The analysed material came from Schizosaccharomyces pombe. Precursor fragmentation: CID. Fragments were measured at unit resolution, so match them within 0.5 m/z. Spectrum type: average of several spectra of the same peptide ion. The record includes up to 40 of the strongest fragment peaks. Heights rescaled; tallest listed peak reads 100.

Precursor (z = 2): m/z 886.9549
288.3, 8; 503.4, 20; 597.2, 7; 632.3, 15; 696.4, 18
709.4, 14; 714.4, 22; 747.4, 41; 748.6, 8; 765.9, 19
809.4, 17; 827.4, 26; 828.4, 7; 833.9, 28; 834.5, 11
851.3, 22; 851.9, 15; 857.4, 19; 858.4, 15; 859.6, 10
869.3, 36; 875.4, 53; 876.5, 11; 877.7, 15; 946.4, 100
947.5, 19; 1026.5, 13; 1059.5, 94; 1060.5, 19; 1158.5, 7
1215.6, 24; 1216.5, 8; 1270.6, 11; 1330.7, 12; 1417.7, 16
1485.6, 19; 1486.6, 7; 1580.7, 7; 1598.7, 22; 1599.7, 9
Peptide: EIISDGVLAQDESQLR 0.99
Molecular formula: C74H125N21O29; Calculated monoisotopic mass: 1771.8952 Da; Explained intensity: 84%; Source protein: Putative D-lactate dehydrogenase C713.03, mitochondrial (SPBC713.03, Q9C1X2); Residues: 363-378; Taxon: Schizosaccharomyces pombe; Residues whose order the peaks leave open: E1-I2, S13-Q14
What each peak is: y8 = 946.4, y9 = 1059.5, y7 = 875.4, y6 = 747.4, b8 = 827.4, y11 = 1215.6, b7 = 714.4, b15 = 1598.7, y4 = 503.4, y8 isotope = 947.5, b14 = 1485.6, y9 isotope = 1060.5, y14(2+) = 765.9, y7-H2O = 857.4, b7-H2O = 696.4, b8-H2O = 809.4, y13 = 1417.7, y5 = 632.3, parent-H2O(2+) = 877.7, y13(2+) = 709.4, b10 = 1026.5, y12 = 1330.7, b12 = 1270.6, y7 isotope = 876.5, b15 isotope = 1599.7, y2 = 288.3, y11 isotope = 1216.5, y6 isotope = 748.6, b15-H2O = 1580.7, y10 = 1158.5, b14 isotope = 1486.6, b6-H2O = 597.2, b8 isotope = 828.4